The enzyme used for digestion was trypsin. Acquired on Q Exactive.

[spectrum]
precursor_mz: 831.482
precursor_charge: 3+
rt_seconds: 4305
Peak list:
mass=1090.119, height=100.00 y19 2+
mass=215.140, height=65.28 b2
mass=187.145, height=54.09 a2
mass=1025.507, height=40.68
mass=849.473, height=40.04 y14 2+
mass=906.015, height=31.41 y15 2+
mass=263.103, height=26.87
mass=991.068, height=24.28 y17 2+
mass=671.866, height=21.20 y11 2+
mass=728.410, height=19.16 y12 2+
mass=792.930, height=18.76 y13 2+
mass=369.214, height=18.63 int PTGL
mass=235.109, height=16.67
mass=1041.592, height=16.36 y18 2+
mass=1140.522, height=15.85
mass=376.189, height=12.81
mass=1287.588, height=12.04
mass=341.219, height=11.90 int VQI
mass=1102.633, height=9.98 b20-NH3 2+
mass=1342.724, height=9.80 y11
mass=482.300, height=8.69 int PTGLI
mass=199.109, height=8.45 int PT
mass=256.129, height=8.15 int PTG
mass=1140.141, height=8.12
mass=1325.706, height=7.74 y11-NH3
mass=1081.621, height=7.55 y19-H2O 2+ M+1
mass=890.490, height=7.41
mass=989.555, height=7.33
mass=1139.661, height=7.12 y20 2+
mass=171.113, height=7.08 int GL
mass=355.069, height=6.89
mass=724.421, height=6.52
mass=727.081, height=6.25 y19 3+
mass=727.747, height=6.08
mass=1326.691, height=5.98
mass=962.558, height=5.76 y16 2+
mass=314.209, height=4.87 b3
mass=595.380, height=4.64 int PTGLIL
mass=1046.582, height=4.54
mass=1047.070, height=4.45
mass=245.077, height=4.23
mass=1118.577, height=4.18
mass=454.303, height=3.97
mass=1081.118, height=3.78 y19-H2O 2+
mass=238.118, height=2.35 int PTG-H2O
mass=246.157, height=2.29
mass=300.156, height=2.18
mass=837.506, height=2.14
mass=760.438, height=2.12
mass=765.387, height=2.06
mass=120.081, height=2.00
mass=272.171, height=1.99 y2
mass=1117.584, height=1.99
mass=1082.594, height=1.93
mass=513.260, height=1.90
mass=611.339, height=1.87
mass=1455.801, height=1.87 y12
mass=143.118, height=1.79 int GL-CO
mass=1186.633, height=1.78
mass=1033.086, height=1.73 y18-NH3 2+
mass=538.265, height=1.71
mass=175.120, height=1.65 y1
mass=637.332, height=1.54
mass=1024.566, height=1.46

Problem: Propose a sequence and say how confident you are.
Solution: TLVPTGLILEIPQGYEVQIRPR
Match probability: 0.99
Looks chimeric with: DFLFDPYQVYEAR/2 at m/z 831.90, with y2 246.157, b2 263.103, b3 376.189, y4 538.265, y5 637.332, y6 765.387, y8 1025.507